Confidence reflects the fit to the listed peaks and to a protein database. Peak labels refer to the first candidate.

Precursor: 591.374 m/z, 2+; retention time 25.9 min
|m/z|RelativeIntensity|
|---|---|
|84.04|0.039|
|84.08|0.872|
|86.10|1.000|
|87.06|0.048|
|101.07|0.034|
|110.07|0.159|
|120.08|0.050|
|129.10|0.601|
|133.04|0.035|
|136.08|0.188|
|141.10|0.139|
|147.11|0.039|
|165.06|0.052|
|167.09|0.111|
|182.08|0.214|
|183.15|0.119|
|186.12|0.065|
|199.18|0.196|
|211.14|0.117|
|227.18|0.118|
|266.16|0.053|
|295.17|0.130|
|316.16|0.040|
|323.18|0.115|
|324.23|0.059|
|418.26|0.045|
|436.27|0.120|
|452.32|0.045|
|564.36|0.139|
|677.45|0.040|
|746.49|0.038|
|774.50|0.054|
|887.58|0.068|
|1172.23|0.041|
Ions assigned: 182.08 y(1)+ +Y | 295.17 y(2)+ +L | 746.49 y(6)+ | 436.27 b(3)+ +KIH(+57.02) | 564.36 b(4)+ +K | 774.50 b(6)+ +PI | 887.58 b(7)+ +L | 418.26 b(3)-H2O+ | 183.15 PI-CO internal | 199.18 IL-CO internal | 211.14 PI internal | 227.18 IL internal | 323.18 H(+57.02)K internal | 324.23 PIL internal | 452.32 KPIL internal | 84.08 K-NH3 immonium | 86.10 L/I immonium | 110.07 H immonium | 136.08 Y immonium
Likeliest peptide: KIH(+57.02)KPILLY
Match probability: 65%
Alternatives: nothing close
Precursor neutral mass: 1180.733 Da

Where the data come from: About 5 ug whole venom digested with an all-in-one trypsin kit, spiked with digested E. coli standard proteins; nanoLC C18 60 min gradient, Q Exactive HF data-dependent top-20 HCD, positive mode. Experimental condition: organism: Hemiscolopendra marginata; material: whole venom; extract: tryptic digest with spiked E. coli protein standards. The sample was digested using trypsin. For these measurements the instrument was Q Exactive HF.